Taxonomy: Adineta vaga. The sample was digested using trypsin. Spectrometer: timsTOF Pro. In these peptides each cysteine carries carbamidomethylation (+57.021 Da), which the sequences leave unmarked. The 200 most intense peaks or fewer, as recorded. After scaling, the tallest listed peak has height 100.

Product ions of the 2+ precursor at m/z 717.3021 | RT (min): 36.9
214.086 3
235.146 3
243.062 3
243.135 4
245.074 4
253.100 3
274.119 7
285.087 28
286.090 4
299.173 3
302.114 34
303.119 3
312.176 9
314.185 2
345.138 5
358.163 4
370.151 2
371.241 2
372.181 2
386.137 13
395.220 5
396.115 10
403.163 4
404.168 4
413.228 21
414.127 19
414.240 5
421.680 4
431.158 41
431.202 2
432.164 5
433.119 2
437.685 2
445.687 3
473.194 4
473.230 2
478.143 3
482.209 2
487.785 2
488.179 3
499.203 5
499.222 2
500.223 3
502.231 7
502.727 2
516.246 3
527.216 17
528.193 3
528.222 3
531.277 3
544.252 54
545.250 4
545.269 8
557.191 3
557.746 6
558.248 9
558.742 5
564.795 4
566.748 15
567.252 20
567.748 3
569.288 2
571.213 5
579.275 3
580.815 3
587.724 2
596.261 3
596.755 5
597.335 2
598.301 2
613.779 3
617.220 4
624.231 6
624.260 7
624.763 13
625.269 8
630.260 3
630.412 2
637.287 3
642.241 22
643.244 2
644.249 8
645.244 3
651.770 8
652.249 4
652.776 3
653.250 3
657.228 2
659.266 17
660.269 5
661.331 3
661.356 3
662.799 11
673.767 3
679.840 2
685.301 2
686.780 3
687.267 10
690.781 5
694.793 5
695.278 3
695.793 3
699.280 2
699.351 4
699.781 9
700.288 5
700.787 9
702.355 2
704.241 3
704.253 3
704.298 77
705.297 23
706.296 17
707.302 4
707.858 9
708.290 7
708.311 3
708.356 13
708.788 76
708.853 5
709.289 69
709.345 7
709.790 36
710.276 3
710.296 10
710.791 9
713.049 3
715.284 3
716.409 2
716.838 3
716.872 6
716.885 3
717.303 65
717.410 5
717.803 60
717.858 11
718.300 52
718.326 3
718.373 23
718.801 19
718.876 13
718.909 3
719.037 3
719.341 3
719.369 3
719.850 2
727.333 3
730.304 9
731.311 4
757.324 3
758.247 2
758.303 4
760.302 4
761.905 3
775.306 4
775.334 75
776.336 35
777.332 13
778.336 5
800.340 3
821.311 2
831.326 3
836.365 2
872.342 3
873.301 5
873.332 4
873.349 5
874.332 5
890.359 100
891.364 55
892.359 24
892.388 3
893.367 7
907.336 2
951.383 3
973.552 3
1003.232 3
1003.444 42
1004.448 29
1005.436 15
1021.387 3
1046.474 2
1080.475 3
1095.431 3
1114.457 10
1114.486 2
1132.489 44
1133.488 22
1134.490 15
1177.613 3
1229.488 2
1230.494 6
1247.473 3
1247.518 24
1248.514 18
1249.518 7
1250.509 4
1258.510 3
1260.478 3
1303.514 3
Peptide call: not identified